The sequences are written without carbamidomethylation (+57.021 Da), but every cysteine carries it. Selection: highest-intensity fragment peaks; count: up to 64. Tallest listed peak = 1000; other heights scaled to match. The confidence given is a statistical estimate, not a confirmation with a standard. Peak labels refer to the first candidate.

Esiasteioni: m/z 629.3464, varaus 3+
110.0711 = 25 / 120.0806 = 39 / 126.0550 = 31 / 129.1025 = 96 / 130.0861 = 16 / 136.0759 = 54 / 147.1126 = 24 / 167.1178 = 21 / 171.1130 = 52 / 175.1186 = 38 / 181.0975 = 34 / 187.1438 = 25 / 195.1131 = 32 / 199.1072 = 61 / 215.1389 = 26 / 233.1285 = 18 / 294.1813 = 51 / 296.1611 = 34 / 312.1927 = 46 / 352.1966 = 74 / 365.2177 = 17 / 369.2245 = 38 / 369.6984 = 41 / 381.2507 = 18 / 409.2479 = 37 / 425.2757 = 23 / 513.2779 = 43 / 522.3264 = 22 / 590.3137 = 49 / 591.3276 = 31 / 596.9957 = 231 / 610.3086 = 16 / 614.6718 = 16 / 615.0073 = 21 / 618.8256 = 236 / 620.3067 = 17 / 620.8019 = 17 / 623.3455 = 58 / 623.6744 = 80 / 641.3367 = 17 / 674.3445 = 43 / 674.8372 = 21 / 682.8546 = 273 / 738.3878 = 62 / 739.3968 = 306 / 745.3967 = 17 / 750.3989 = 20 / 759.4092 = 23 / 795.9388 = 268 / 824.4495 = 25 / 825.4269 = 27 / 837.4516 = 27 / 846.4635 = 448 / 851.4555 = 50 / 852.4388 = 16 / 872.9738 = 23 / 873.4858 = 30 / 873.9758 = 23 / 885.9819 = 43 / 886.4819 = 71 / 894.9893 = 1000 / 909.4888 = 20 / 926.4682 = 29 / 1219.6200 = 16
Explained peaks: 175.1186 [y1]; 369.2245 [y3]; 513.2779 [y5]; 641.3367 [y6]; 738.3878 [y7]; 369.6984 [y7²⁺]; 825.4269 [y8]; 926.4682 [y9]; 590.3137 [y11²⁺]; 618.8256 [y12²⁺]; 682.8546 [y13²⁺]; 739.3968 [y14²⁺]; 795.9388 [y15²⁺]; 846.4635 [y16²⁺]; 894.9893 [y17²⁺]; 596.9957 [y17³⁺]; 195.1131 [b2]; 296.1611 [b3]; 409.2479 [b4]; 522.3264 [b5]; 623.3455 [b12²⁺]; 759.4092 [b15²⁺]; 352.1966 [y3-NH3]; 1219.6200 [y12-NH3]; 610.3086 [y12-NH3²⁺]; 674.3445 [y13-NH3²⁺]; 837.4516 [y16-H2O²⁺]; 885.9819 [y17-H2O²⁺]; 886.4819 [y17-NH3²⁺]; 750.3989 [b15-H2O²⁺]; 167.1178 [a2]; 381.2507 [a4]; 623.6744 [p-NH3³⁺]; 171.1130 [PT-CO internal]; 181.0975 [PT-H2O internal]; 187.1438 [TL-CO internal]; 199.1072 [PT internal]; 215.1389 [TL internal]; 294.1813 [PTL-H2O internal]; 312.1927 [PTL internal]; 425.2757 [PTLL internal]
Sequences that fit:
#1 PPTLLQGPRTSPQGSPPR - 99%
Mods: none | Elemental formula: C82H136N26O25 | Intensity explained: 86% | Measured neutral mass: 1885.017 Da | Residues whose order the peaks leave open: P8-R9, G14-S15

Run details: The sample: run type: standard. Ions fragmented via HCD. The peptides are synthetic standards.